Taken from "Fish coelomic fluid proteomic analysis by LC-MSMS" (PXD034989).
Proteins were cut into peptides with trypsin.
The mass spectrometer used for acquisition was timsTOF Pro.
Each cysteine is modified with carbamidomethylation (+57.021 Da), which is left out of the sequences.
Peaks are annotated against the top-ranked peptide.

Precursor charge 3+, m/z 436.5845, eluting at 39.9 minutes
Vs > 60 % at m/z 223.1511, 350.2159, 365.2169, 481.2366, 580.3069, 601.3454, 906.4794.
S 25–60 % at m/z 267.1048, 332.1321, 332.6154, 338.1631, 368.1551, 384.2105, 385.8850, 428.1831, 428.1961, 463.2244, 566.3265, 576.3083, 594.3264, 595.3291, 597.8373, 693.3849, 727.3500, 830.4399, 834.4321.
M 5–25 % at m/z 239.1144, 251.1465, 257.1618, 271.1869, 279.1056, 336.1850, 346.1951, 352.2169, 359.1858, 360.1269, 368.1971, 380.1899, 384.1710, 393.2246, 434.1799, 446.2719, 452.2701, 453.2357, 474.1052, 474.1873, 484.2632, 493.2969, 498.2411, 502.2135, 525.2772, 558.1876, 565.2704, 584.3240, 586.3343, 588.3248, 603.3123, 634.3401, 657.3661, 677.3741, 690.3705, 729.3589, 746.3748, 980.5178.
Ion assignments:
* 365.2169 = y3
* 484.2632 = y4-H2O
* 566.3265 = a5
* 576.3083 = b5-H2O
* 584.3240 = y5-NH3
* 594.3264 = b5
* 597.8373 = y10²⁺
* 601.3454 = y5
* 980.5178 = y8
Best hit: LLTEHLVHFAK (probable)
Elemental formula: C62H98N16O15; Precursor error: -6.2 ppm; Cleavages seen: 5 of 10; Observed mass: 1306.732 Da; Stretches of unproven order: L2-T3, E4-H5, V7-H8, F9-K11